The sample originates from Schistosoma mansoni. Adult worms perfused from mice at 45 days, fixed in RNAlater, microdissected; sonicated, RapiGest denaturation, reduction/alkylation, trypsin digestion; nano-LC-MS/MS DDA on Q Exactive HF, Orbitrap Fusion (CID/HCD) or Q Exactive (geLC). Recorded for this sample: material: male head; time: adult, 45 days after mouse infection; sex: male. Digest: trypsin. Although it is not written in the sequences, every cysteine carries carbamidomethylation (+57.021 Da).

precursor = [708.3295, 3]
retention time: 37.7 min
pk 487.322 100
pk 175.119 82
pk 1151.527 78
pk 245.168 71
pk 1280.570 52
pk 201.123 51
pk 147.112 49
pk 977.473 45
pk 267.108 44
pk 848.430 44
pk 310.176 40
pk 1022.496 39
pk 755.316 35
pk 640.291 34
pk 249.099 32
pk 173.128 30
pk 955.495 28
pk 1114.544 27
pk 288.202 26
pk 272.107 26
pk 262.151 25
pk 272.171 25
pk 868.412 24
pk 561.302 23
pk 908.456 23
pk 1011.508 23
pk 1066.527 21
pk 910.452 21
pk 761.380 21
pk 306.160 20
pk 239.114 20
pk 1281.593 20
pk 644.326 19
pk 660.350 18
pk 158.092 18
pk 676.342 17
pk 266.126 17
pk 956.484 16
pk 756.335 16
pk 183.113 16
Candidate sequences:
#1 HQLEAQSNTHEATIQEMR	very likely, 90%
PTMs: none
Elemental formula: C86H139N29O32S
Theoretical neutral mass: 2121.9862 Da
Explained intensity: 21%
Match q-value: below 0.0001
Precursor neutral mass: 2121.967 Da
Order not fixed by the main ion series: H1-Q2, L3-H10, A12-T13, I14-E16
Annotated peaks: 175.119 -> y(1)+, 306.160 -> y(2)+, 676.342 -> y(5)+, 848.430 -> y(7)+, 977.473 -> y(8)+, 266.126 -> b(2)+, 158.092 -> y(1)-NH3+, 249.099 -> b(2)-NH3+
Likely interfering peptide: HEENFTENELR, 2+, precursor 709.32. Ions: 267.108 -> b(2)+, 288.202 -> y(2)+, 761.380 -> y(6)+, 1022.496 -> y(8)+, 1151.527 -> y(9)+, 1280.570 -> y(10)+